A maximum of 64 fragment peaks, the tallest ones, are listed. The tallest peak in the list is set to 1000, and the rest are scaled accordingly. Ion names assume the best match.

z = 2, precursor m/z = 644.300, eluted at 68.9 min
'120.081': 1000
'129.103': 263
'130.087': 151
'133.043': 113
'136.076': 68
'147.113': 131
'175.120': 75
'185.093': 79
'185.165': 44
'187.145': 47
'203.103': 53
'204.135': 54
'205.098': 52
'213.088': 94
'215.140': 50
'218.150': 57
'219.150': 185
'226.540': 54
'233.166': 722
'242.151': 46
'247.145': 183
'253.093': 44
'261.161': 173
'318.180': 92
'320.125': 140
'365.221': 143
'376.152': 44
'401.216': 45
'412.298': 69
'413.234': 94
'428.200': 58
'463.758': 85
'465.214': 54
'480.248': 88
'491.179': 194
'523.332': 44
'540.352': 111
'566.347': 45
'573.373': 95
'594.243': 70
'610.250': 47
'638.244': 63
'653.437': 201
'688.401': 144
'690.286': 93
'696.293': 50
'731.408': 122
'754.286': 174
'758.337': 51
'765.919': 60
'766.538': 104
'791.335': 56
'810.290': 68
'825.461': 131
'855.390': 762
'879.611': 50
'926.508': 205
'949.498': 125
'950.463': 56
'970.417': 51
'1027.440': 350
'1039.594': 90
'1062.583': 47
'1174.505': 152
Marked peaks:
- y1 +K, 147.113
- y2 +A, 218.150
- y3 +F, 365.221
- y4 +D, 480.248
- y6 +DY, 758.337
- y7 +P, 855.390
- y7++, 428.200
- y8 +D, 970.417
- y9 +G, 1027.440
- y10 +F, 1174.505
- b2 +IF, 261.161
- b3 +G, 318.180
- y1-H2O, 129.103
- y1-NH3, 130.087
- a2, 233.166
- int DP-CO, 185.093
- int FG, 205.098
- int DP, 213.088
- int FGD, 320.125
- int PDY, 376.152
- int DPDY, 491.179
- int PDYDF, 638.244
- imm. F, 120.081
- imm. Y, 136.076
Best candidate: IFGDPDYDFAK (prob. 99%)
Formula: C61H82N12O19
Bonds covered: 9 of 10
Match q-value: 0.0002
Source protein: Nucleoside-diphosphate-sugar pyrophosphorylase family protein (Ferpe_1864, H9UEH1)
Protein's organism: Fervidobacterium pennivorans
Neutral mass: 1286.585 Da
Residues the ladder does not order: D6-Y7

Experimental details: This sample is of Fervidobacterium pennivorans DSM 9078 origin. Experimental condition: strain: DSM 9078; genome: CP003260. Enzymatic digestion was performed using trypsin. Analysis was carried out on Orbitrap Exploris 480.